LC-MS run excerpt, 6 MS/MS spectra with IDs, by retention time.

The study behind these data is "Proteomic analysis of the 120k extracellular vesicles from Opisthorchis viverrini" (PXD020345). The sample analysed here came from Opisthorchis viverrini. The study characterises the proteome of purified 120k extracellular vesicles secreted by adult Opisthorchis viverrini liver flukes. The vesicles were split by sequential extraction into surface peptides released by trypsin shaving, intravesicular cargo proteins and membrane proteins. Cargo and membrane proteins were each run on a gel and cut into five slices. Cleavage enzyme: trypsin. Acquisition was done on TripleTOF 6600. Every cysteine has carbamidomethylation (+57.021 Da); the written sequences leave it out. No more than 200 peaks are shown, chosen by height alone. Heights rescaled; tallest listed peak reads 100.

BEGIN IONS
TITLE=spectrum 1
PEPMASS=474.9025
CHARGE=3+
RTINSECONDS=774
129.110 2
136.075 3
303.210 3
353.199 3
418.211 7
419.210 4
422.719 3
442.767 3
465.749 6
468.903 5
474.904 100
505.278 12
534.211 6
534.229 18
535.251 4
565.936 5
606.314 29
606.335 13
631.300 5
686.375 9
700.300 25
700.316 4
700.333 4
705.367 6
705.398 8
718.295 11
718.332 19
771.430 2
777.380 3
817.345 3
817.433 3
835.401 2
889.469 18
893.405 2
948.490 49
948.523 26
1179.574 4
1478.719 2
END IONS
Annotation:
a1+: 129.110
y2+: 303.210
y6++: 353.199
p-H2O+++: 468.903
p+++: 474.904
y4+: 505.278
b4+: 534.229
y5+: 606.314
b5+: 631.300
b6-H2O+: 700.300
y6+: 705.398
b6+: 718.332
y8+: 889.469
Interpretation: RFDDPSVTSDRK
Estimated confidence: 99%
Not ruled out: n/a

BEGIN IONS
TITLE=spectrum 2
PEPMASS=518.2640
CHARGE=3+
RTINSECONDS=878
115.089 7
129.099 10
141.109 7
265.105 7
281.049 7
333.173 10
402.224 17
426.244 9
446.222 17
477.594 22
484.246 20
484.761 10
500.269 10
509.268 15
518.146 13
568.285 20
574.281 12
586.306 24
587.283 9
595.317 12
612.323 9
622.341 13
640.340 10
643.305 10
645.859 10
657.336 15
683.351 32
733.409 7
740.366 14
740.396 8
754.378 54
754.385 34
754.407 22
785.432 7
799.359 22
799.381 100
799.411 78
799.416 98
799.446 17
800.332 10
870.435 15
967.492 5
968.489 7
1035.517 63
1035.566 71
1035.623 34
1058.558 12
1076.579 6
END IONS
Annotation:
y1-H2O+: 129.099
b6-H2O++: 333.173
b3+: 402.224
y4+: 446.222
y9++: 484.246
b5-H2O+: 568.285
y5+: 574.281
b5+: 586.306
b6+: 683.351
b7+: 754.385
y7+: 799.381
y8+: 870.435
y9+: 967.492
Interpretation: CKLPSPAPQQSPDK
Estimated confidence: 90%
Not ruled out: n/a

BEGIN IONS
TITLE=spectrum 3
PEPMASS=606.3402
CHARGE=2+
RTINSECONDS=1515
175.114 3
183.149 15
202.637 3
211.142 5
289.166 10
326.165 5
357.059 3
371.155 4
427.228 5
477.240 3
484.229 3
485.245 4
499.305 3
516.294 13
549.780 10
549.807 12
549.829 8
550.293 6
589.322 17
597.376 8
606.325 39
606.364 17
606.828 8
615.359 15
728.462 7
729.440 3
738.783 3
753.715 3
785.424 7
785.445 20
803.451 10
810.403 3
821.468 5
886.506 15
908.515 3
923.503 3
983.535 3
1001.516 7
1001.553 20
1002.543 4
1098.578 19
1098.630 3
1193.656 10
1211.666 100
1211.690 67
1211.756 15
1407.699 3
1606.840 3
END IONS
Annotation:
y1+: 175.114
a2+: 183.149
b2+: 211.142
y3+: 289.166
b3+: 326.165
internal PDTG: 371.155
b4+: 427.228
b5+: 484.229
y5+: 516.294
y11++: 549.807
y6+: 615.359
y7+: 728.462
y8+: 785.445
b8+: 810.403
y9+: 886.506
b9+: 923.503
y10-H2O+: 983.535
y10+: 1001.553
y10+ M+1: 1002.543
y11+: 1098.578
p+: 1211.666
Interpretation: LPDTGIVNLGGR
Estimated confidence: 99%
Not ruled out: n/a

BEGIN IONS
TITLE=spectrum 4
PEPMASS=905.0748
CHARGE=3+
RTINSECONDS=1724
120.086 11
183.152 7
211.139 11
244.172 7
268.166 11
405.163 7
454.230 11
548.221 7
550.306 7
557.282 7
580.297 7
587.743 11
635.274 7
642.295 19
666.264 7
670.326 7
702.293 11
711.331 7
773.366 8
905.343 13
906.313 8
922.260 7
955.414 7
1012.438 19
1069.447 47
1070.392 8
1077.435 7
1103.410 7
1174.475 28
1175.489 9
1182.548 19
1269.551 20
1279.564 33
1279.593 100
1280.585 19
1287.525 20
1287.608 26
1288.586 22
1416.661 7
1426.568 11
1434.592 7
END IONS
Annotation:
internal PLG: 268.166
b4+: 405.163
y4+: 454.230
b7+: 702.293
y8+: 955.414
y9+: 1012.438
y10+: 1069.447
b12+: 1103.410
b13+: 1174.475
b13+ M+1: 1175.489
y11+: 1182.548
b14-H2O+: 1269.551
y12+: 1279.593
y12+ M+1: 1280.585
b14+: 1287.608
b15-H2O+: 1416.661
b15+: 1434.592
Interpretation: STTDPAEASGEGALFPLGGEEENSGYK
Estimated confidence: 90%
Not ruled out: n/a

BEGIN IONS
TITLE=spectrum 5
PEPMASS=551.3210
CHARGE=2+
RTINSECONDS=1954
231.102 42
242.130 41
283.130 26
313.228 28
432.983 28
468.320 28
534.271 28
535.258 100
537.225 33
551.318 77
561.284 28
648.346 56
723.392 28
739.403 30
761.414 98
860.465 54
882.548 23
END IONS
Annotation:
y4+: 535.258
p++: 551.318
y5+: 648.346
y6+: 761.414
y7+: 860.465
Interpretation: AGLVLLWSSR
Estimated confidence: 90%
Not ruled out: n/a

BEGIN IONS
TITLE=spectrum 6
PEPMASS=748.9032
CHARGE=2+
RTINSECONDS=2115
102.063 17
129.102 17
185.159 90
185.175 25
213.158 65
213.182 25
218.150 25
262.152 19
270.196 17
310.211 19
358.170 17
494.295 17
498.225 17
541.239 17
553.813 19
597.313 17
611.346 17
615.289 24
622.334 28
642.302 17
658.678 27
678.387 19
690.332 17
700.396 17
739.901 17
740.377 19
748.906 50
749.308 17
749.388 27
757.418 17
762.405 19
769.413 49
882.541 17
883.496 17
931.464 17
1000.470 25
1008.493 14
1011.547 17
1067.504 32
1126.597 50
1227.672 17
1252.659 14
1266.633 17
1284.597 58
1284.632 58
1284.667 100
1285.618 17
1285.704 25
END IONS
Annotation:
y1-H2O+: 129.102
a2+: 185.159
b2+: 213.158
y2+: 218.150
y4+: 494.295
b6+: 615.289
y5+: 622.334
p-H2O++: 739.901
p-NH3++: 740.377
p++: 748.906
y6+: 769.413
y7+: 882.541
y8+: 1011.547
y9+: 1126.597
y10+: 1227.672
y11-H2O+: 1266.633
y11+: 1284.632
y11+ M+1: 1285.618
Interpretation: VLGTDELFQYLAK
Estimated confidence: 99%
Not ruled out: n/a